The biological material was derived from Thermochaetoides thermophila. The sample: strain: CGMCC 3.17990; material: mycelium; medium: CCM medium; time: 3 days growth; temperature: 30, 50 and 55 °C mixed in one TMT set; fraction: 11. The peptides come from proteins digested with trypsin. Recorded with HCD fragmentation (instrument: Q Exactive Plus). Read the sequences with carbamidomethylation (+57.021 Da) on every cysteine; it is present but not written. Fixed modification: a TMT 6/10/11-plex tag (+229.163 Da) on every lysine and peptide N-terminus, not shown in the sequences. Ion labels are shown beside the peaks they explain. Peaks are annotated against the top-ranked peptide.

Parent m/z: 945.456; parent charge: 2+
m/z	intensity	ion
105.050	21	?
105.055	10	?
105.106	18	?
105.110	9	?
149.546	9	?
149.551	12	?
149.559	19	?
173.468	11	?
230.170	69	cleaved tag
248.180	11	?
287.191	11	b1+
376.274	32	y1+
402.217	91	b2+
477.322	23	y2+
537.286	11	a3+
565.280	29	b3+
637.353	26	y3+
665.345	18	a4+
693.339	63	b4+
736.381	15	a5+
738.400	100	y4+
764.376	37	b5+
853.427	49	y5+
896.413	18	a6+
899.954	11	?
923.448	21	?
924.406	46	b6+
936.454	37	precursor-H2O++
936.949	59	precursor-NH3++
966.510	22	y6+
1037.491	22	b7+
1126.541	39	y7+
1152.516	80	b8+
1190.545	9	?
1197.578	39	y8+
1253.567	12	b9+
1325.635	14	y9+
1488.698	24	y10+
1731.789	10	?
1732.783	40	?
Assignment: GDYQACIDTCTK - almost certain, 99%
Intensity explained: 82%; Protein: Putative heat shock protein (CTHT_0055270, G0SBY8); Position in protein: 304-315; Neutral mass: 1888.897 Da; Stretches of unproven order: none